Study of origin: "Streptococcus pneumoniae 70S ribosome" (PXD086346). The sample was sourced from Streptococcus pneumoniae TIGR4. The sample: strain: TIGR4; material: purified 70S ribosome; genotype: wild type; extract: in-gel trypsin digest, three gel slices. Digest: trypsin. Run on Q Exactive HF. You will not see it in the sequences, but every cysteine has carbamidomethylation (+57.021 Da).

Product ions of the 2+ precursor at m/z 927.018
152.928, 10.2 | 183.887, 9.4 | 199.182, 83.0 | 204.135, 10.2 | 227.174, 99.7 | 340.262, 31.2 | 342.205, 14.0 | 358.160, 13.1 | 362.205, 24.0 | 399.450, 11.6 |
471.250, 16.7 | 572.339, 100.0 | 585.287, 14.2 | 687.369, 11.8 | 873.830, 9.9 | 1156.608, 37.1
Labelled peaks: 204.135 (y2); 362.205 (y4); 572.339 (y6); 687.369 (y7); 1156.608 (y12); 227.174 (b2); 340.262 (b3); 471.250 (y10-NH3++); 199.182 (a2); 342.205 (internal LLD); 358.160 (internal LDE); 585.287 (internal PTSALD)
Sequence: IILLDEPTSALDPISAGK (90%)
Mods: none
Calculated monoisotopic mass: 1852.0193 Da
Cleavages seen: 7 of 17
From protein: Phosphate import ATP-binding protein PstB 1 (pstB1, P63373)
Location: 169-186
Organism: Streptococcus pneumoniae
Measured neutral mass: 1852.021 Da
Stretches of unproven order: L4-E6, P7-L11, P13-I14, S15-A16, G17-K18